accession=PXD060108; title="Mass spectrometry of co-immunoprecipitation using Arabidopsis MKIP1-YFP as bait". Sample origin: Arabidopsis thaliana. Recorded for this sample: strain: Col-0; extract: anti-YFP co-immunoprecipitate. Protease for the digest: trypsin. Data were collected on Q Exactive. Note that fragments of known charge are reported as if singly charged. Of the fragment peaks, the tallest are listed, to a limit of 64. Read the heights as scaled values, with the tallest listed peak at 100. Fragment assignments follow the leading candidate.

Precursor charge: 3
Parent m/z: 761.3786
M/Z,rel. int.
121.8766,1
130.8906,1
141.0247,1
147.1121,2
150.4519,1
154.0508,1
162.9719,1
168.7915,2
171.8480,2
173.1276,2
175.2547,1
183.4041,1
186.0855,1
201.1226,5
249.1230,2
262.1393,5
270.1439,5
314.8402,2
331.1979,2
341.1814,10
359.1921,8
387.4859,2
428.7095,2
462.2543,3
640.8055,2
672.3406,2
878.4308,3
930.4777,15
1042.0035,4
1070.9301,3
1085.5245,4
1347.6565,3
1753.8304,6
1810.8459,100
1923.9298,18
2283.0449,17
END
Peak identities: 147.1121 (y1+) | 173.1276 (a2+) | 186.0855 (internal GGA) | 201.1226 (b2+) | 262.1393 (y2+) | 270.1439 (b3-H2O+) | 331.1979 (a4+) | 341.1814 (b4-H2O+) | 359.1921 (b4+) | 462.2543 (y4+) | 930.4777 (y8+) | 1347.6565 (y12+) | 1753.8304 (y16+) | 1810.8459 (y17+) | 1923.9298 (y18+)
Best match: LSSAIGGAFMDSSKPEEISLDK
Match confidence: strong
Modified residues: none | Theoretical neutral mass: 2281.1148 Da | Mass error: -0.4 ppm | Matched intensity: 77% | Bond coverage: 9 of 21 | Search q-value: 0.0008 | Neutral mass: 2281.114 Da